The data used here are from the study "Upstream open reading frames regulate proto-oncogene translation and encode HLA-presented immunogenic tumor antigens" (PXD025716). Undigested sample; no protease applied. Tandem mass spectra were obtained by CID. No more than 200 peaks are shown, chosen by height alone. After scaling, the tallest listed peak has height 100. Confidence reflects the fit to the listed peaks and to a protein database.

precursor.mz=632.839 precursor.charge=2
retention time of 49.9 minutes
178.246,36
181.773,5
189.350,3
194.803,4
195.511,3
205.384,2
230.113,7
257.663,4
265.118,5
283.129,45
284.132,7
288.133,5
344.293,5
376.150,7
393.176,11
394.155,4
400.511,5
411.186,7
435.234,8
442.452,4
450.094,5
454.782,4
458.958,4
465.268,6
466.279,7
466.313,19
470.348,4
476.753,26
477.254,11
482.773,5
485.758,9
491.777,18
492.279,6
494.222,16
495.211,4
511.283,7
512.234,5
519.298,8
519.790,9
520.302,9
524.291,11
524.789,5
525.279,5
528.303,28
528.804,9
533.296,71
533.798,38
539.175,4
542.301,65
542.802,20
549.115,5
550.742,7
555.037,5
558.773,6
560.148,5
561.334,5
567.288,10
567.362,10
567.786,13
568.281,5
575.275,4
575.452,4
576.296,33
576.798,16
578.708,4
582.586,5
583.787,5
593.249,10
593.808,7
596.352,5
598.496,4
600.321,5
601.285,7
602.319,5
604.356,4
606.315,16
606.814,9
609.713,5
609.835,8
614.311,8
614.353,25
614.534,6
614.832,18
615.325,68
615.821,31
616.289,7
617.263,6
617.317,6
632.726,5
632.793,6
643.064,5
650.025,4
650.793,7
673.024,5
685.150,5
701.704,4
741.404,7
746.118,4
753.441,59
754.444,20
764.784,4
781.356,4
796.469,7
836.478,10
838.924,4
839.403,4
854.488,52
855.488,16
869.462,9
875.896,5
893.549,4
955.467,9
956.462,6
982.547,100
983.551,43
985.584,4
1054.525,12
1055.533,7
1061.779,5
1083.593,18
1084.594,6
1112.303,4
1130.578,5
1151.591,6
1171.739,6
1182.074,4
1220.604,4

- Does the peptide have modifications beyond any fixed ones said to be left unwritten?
  No modification to report.

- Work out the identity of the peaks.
  y2 +TY 283.129; y3 +Q 411.186; y4 +T 512.234; y7 +RTW 955.467; y8 +V 1054.525; y9 +P 1151.591; y9++ 576.296; b4 466.313; b5 +T 567.362; b6 +W 753.441; b7 +T 854.488; b8 +Q 982.547; b8++ 491.777; b9 +T 1083.593; b9++ 542.301; y2-H2O 265.118; y3-H2O 393.176; y4-H2O 494.222; y4-NH3 495.211; y6-H2O 781.356; y9-H2O++ 567.288; y9-NH3++ 567.786; b7-H2O 836.478; b8-H2O++ 482.773; b9-H2O++ 533.296; internal TQ 230.113; internal TW 288.133; internal PVRTWT 741.404; y2 M+1 284.132; b8++ M+1 492.279; b9-H2O++ M+1 533.798; b9++ M+1 542.802; y9++ M+1 576.798; b6 M+1 754.444; b7 M+1 855.488; y7 M+1 956.462; b8 M+1 983.551; y8 M+1 1055.533; b9 M+1 1084.594

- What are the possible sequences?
  LPVRTWTQTY (0.99)

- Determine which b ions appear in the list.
  b4, b5, b6, b7, b8 and b9.